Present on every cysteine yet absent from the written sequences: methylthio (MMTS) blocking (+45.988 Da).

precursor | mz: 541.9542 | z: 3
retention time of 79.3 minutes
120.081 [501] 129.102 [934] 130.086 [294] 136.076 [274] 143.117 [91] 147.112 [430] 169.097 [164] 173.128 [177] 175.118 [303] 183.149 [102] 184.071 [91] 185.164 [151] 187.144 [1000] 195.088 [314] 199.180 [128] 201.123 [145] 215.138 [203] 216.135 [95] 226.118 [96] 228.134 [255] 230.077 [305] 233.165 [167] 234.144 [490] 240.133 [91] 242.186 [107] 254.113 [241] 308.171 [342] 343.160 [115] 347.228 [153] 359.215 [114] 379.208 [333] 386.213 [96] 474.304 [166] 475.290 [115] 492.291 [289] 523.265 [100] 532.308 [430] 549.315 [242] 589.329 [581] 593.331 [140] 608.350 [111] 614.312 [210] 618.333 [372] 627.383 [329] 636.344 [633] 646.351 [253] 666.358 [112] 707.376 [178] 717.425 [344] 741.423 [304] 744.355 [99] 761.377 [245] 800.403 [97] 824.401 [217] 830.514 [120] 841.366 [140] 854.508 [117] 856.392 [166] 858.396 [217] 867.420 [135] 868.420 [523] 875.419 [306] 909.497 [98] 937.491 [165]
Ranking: {"GHLALGSLNDNGGAISK": "99%"}
Modified residues: none | Formula: C68H114N22O24 | Monoisotopic mass: 1622.8376 Da | Precursor error: +1.9 ppm | Intensity explained: 45% | Cleavages seen: 14 of 16 | From protein: Uridine permease (FUI1, P38196) | Species: Saccharomyces cerevisiae | Observed mass: 1622.841 Da
Annotated peaks:
  129.10 y1-H2O+
  130.09 y1-NH3+
  147.11 y1+
  195.09 b2+
  201.12 y4-NH3++
  216.14 y2-H2O+
  234.14 y2+
  308.17 b3+
  343.16 LND internal
  347.23 y3+
  379.21 b4+
  475.29 y5+
  492.29 b5+
  532.31 y6+
  549.32 b6+
  608.35 a7+
  614.31 y13-H2O++
  618.33 b7-H2O+
  636.34 b7+
  646.35 y7+
  744.36 y8-NH3+
  761.38 y8+
  858.40 y9-NH3+
  875.42 y9+

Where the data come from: Organism of origin: Saccharomyces cerevisiae. The sample: material: whole cell lysate, affinity pulldown eluate; medium: YPD; time: mid-exponential phase. The digestion used trypsin. The instrument used was Q Exactive.